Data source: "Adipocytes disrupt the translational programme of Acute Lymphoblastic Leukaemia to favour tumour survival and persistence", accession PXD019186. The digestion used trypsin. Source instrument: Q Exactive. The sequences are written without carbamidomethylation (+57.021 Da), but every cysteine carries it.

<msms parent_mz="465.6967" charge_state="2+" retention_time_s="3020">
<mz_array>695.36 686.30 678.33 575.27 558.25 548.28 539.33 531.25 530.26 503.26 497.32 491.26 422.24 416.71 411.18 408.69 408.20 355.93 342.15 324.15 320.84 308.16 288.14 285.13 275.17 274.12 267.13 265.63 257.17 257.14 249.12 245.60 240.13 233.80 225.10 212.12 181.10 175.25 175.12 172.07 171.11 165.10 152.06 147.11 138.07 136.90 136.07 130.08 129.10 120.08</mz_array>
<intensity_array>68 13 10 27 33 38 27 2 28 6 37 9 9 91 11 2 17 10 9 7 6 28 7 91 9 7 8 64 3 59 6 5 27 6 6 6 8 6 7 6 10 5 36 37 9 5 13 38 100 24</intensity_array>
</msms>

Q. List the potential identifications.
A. {"HFGS[Phospho]FQK": 0.99}

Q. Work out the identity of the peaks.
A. 147.11 is y1 | 275.17 is y2 | 422.24 is y3 | 285.13 is b2 | 342.15 is b3 | 129.10 is y1-H2O | 130.08 is y1-NH3 | 491.26 is y4-H3PO4 | 548.28 is y5-H3PO4 | 695.36 is y6-H3PO4 | 324.15 is b3-H2O | 411.18 is b4-H3PO4 | 558.25 is b5-H3PO4 | 686.30 is b6-H3PO4 | 257.14 is a2 | 416.71 is p-H3PO4++ | 120.08 is imm F

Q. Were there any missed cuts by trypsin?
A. There are none.

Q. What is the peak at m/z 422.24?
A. That peak, m/z 422.24, is y3: the last 3 residues (FQK), charge 1+.

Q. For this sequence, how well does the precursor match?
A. The m/z should be 465.6971 in theory, so the error is -0.9 ppm.